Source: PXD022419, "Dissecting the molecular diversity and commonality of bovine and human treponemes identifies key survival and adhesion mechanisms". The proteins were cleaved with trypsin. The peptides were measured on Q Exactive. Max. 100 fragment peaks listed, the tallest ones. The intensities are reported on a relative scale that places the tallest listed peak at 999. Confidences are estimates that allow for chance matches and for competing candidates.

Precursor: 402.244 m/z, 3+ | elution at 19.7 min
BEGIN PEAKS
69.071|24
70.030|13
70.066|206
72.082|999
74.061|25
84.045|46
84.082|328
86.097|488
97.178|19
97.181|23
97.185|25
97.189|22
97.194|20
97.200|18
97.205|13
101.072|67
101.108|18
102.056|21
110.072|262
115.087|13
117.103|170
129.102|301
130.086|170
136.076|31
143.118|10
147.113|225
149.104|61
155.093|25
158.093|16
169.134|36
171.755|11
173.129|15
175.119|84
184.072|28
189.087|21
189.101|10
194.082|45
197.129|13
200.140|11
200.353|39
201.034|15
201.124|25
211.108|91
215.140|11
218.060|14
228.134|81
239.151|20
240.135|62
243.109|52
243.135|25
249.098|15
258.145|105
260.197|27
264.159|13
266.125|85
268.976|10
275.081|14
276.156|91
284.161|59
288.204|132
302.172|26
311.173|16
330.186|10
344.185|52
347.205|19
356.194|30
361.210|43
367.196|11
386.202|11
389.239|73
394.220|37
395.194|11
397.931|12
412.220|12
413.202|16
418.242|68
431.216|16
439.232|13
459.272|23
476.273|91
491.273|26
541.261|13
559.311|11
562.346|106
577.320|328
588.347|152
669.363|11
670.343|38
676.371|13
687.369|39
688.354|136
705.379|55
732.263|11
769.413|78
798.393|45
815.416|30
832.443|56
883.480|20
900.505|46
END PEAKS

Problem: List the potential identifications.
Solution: HQKPVNQIIK [95%]

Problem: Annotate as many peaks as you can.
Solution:
147.113 y1
74.061 y1 2+
260.197 y2
266.125 b2
394.220 b3
491.273 b4
832.443 b7
129.102 y1-H2O
130.086 y1-NH3
249.098 b2-NH3
189.101 b3-NH3 2+
344.185 b6-NH3 2+
815.416 b7-NH3
169.134 int PV-CO
197.129 int PV
243.109 int NQ
311.173 int PVN
356.194 int NQI
439.232 int PVNQ
70.066 immonium P
72.082 immonium V
84.045 immonium Q-NH3
84.082 immonium K-NH3
86.097 immonium L/I
101.072 immonium Q
101.108 immonium K
110.072 immonium H
Likely co-fragmented peptide: VQTSLEK [z=2] - b2 228.134, y2 276.156, y3 389.239, y4 476.273, y5 577.320, y6 705.379